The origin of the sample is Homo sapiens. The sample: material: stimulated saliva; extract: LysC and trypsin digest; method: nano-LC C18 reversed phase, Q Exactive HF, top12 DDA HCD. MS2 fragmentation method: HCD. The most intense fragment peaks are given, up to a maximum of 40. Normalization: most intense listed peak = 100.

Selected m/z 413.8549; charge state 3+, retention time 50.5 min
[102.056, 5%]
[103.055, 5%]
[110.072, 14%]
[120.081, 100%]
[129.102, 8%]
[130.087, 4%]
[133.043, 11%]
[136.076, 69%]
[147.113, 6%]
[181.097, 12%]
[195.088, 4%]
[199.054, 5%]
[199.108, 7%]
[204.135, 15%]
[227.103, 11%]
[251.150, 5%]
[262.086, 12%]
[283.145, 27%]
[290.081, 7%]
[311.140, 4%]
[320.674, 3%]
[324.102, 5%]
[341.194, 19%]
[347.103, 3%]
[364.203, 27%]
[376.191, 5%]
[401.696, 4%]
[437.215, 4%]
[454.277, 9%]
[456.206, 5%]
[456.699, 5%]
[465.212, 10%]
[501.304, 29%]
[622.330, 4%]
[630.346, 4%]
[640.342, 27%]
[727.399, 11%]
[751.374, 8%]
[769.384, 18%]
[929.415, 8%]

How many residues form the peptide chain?
Peptide length = 10 residues.

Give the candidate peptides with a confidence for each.
FYC(cam)EGELHGK (confidence 0.99)

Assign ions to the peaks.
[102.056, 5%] E immonium
[103.055, 5%] ?
[110.072, 14%] H immonium
[120.081, 100%] F immonium
[129.102, 8%] y1-H2O
[130.087, 4%] y1-NH3
[133.043, 11%] C(cam) immonium
[136.076, 69%] Y immonium
[147.113, 6%] y1
[181.097, 12%] ?
[195.088, 4%] int HG
[199.054, 5%] ?
[199.108, 7%] ?
[204.135, 15%] y2
[227.103, 11%] ?
[251.150, 5%] int LH
[262.086, 12%] int C(cam)E-CO
[283.145, 27%] a2
[290.081, 7%] int C(cam)E
[311.140, 4%] b2
[320.674, 3%] y6++
[324.102, 5%] int YC(cam)
[341.194, 19%] y3
[347.103, 3%] int C(cam)EG
[364.203, 27%] ?
[376.191, 5%] y7-H2O++
[401.696, 4%] ?
[437.215, 4%] int GELH
[454.277, 9%] y4
[456.206, 5%] y8-H2O++
[456.699, 5%] y8-NH3++
[465.212, 10%] y8++
[501.304, 29%] ?
[622.330, 4%] y6-H2O
[630.346, 4%] ?
[640.342, 27%] y6
[727.399, 11%] ?
[751.374, 8%] y7-H2O
[769.384, 18%] y7
[929.415, 8%] y8